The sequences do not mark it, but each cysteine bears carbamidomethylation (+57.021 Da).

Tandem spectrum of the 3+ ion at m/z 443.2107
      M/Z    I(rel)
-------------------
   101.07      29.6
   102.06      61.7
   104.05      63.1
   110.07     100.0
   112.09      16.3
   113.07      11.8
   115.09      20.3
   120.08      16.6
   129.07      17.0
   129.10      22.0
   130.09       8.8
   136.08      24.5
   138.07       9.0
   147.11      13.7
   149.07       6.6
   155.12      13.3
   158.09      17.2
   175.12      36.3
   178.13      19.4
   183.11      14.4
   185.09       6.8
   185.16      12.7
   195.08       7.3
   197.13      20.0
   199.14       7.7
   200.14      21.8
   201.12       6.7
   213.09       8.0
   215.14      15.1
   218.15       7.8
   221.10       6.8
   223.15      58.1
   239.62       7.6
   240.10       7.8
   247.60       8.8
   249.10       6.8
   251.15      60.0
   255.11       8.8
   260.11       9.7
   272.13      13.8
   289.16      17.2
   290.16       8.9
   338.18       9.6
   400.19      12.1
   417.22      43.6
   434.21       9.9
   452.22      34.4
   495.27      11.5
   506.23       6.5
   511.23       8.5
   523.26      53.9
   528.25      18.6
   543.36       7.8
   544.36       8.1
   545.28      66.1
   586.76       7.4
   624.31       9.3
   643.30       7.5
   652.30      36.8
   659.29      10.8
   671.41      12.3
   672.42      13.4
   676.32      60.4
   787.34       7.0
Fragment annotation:
ion	m/z
immonium Q	101.07
immonium E	102.06
immonium M	104.05
immonium H	110.07
immonium R-NH3	112.09
y1-NH3	158.09
y1	175.12
int. IS-H2O	183.11
int. IS	201.12
a2	223.15
b2	251.15
int. MQ	260.11
y2-NH3	272.13
y2	289.16
b3	338.18
y3-NH3	400.19
y3	417.22
b4-H2O	434.21
b4	452.22
a5	495.27
b5-NH3	506.23
b9-H2O^2	511.23
b5	523.26
y4-NH3	528.25
y4	545.28
a6	624.31
b6	652.30
y5-NH3	659.29
y5	676.32
y6-H2O	787.34
Proposed sequence: HISNAEMQQNR [99%]
Modifications: none | Calculated monoisotopic mass: 1326.6099 Da | Precursor error: +0.3 ppm | Intensity explained: 69% | Protein's organism: Brugia malayi

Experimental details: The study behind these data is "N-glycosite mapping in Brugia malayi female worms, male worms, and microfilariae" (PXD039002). Organism: Brugia malayi. Recorded for this sample: material: whole worms; time: adult male; treatment: PNGase F deglycosylation in 18O water; extract: total tryptic peptides (no enrichment). The proteins underwent trypsin digestion. Note that the instrument was Q Exactive.